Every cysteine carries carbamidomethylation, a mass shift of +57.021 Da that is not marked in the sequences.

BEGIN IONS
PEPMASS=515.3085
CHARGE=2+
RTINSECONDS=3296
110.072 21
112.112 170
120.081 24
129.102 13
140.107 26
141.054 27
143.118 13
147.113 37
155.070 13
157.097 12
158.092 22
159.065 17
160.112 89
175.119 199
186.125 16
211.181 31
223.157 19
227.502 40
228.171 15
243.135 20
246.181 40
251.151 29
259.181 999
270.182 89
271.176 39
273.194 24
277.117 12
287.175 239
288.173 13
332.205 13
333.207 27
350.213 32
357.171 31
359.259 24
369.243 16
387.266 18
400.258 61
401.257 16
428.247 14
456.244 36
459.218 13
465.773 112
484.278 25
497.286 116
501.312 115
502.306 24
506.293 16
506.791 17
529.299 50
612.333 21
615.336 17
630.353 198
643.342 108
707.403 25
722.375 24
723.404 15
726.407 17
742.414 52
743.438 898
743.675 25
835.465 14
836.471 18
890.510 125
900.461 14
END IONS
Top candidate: KGTIQDVLR - 0.99
Bond coverage: 7 of 8
Source protein: AP-2 complex subunit alpha-2 (AP2A2, Q0VCK5)
Location: 556-564
Taxon: Bos taurus
Measured neutral mass: 1028.602 Da
Peptide ends: one end was not made by the enzyme
Order taken from the database: K1-G2
Ions assigned: 158.092 = y1-17 | 175.119 = y1 | 186.125 = b2 | 243.135 = y4-17^2+ | 259.181 = a3 | 271.176 = y2-17 | 287.175 = b3 | 387.266 = y3 | 400.258 = b4 | 428.247 = b8^2+ | 456.244 = internal-IQDV | 484.278 = y4-18 | 502.306 = y4 | 506.293 = parent-18^2+ | 506.791 = parent-17^2+ | 630.353 = y5 | 643.342 = b6 | 726.407 = y6-17 | 742.414 = b7 | 743.438 = y6

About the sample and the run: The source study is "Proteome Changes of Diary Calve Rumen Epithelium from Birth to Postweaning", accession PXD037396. The sample material stems from Bos taurus. Experimental condition: strain: Holstein; material: rumen epithelium. enzyme=trypsin. MS/MS on Q Exactive HF, fragmentation by HCD.